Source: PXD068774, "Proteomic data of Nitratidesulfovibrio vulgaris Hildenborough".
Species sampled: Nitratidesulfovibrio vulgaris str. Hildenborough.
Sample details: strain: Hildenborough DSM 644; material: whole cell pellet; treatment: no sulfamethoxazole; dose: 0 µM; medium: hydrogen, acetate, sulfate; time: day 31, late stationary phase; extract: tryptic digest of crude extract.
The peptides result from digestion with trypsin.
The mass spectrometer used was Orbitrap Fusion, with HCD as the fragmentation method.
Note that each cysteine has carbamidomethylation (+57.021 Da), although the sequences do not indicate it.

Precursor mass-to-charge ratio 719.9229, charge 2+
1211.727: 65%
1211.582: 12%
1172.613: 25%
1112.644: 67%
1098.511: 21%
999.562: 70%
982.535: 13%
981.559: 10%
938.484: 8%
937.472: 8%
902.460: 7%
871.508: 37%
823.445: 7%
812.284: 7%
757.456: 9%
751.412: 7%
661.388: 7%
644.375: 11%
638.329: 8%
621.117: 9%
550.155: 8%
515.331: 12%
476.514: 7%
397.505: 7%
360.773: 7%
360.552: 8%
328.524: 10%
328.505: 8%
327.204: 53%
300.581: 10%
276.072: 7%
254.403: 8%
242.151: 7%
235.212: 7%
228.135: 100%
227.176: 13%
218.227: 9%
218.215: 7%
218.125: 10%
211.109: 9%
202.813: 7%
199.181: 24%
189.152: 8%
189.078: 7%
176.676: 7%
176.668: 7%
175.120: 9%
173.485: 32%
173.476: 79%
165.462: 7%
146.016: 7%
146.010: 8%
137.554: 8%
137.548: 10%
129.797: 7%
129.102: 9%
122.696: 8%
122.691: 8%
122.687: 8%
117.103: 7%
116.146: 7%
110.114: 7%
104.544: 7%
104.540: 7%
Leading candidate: VQVIQNLEGGILR
Posterior probability: 0.99
Runners-up: none close
PTMs: none
Formula: C63H111N19O19
Theoretical neutral mass: 1437.8304 Da
Error: +0.6 ppm
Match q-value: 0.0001
Protein match: Type I secretion membrane fusion protein, HlyD family (DVU_1018, Q72DB1)
Organism: Nitratidesulfovibrio vulgaris
Order not fixed by the main ion series: V1-Q2, G9-L12
Interpreted peaks: {"y1": 175.120, "y5": 515.331, "y6": 644.375, "y7": 757.456, "y8": 871.508, "y9": 999.562, "y10": 1112.644, "b2": 228.135, "b3": 327.204, "y9-H2O": 981.559, "y9-NH3": 982.535, "y12-H2O²⁺": 661.388, "b2-NH3": 211.109, "internal IL-CO": 199.181, "internal IL": 227.176, "internal IQ": 242.151}